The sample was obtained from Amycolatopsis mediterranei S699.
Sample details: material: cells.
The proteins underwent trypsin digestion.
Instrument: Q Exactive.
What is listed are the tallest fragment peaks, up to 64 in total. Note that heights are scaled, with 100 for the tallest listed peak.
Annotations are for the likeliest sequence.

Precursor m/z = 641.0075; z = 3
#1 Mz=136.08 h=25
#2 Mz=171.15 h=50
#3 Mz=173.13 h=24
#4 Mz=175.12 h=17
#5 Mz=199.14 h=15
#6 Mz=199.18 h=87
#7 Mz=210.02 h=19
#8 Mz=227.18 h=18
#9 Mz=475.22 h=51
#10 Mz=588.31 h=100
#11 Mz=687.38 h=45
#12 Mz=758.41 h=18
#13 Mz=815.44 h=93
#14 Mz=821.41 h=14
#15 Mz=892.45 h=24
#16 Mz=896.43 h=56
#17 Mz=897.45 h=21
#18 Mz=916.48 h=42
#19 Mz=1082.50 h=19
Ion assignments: y1+ at 175.12; y4+ at 475.22; y5+ at 588.31; y6+ at 687.38; y7+ at 758.41; y8+ at 815.44; y9+ at 916.48; b2+ at 227.18; b8+ at 821.41; b9+ at 892.45; a2+ at 199.18; Y immonium at 136.08
Candidate peptides:
- LIDSSAAYALTGAVIANDR, probability 0.99
Chemical formula: C83H137N23O29
Taxon: Amycolatopsis mediterranei
Neutral mass: 1920.001 Da